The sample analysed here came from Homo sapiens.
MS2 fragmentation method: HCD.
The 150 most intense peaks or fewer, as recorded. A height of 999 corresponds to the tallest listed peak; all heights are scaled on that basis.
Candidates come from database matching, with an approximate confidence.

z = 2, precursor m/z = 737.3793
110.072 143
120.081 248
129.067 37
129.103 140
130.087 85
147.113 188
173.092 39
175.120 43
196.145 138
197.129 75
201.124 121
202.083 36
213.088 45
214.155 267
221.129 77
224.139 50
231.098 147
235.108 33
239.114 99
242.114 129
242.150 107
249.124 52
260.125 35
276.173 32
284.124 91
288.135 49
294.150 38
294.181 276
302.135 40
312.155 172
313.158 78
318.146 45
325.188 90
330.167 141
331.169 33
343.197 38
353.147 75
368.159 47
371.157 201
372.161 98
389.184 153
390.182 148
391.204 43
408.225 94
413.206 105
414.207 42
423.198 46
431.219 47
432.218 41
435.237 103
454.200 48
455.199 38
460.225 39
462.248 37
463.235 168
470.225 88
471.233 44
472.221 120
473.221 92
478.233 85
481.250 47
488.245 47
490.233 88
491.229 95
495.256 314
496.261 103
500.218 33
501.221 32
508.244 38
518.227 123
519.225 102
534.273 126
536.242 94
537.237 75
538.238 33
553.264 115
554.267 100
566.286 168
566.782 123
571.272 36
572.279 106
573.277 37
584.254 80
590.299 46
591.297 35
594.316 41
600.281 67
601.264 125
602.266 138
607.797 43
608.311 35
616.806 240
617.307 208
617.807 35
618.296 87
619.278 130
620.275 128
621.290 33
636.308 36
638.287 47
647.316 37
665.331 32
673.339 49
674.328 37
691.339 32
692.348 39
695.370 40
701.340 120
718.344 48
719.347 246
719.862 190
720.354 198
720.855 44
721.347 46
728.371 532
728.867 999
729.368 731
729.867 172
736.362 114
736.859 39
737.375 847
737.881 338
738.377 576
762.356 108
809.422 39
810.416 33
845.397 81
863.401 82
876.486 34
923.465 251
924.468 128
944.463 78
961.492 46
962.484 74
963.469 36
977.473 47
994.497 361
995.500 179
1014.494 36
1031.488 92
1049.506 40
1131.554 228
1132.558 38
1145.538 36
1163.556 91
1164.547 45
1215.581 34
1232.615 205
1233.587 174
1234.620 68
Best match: QITHANNTVSNFK
Match confidence: very high
Also possible: none
Modifications: none; Cleavages seen: 12 of 12; Protein's organism: Homo sapiens
Identified fragments: immonium H at 110.072; immonium F at 120.081; y1-H2O at 129.103; y1-NH3 at 130.087; y1 at 147.113; int. TV at 201.124; int. SN at 202.083; a2 at 214.155; b2-H2O at 224.139; int. TH at 239.114; b2 at 242.150; y2-H2O at 276.173; y2 at 294.181; b3-H2O at 325.188; b3 at 343.197; y3-NH3 at 391.204; y3 at 408.225; b4-H2O at 462.248; b4-NH3 at 463.235; y4-NH3 at 478.233; b9-H2O²⁺ at 481.250; y4 at 495.256; y4+i at 496.261; b5-NH3 at 534.273; y10²⁺ at 566.286; y5 at 594.316; y11-H2O²⁺ at 607.797; y11²⁺ at 616.806; y11²⁺+i at 617.307; y11²⁺+2i at 617.807; b6 at 665.331; y12²⁺ at 673.339; y6 at 695.370; parent-H2O²⁺ at 728.371; parent-NH3²⁺ at 728.867; parent-NH3²⁺+i at 729.368; parent-NH3²⁺+2i at 729.867; parent²⁺ at 737.375; parent²⁺+i at 737.881; parent²⁺+2i at 738.377; b7-NH3 at 762.356; y7 at 809.422; b8-NH3 at 863.401; y8 at 923.465; y8+i at 924.468; b9-H2O at 961.492; b9-NH3 at 962.484; y9-NH3 at 977.473; y9 at 994.497; y9+i at 995.500; b10-NH3 at 1049.506; y10 at 1131.554; y10+i at 1132.558; b11-NH3 at 1163.556; y11-NH3 at 1215.581; y11 at 1232.615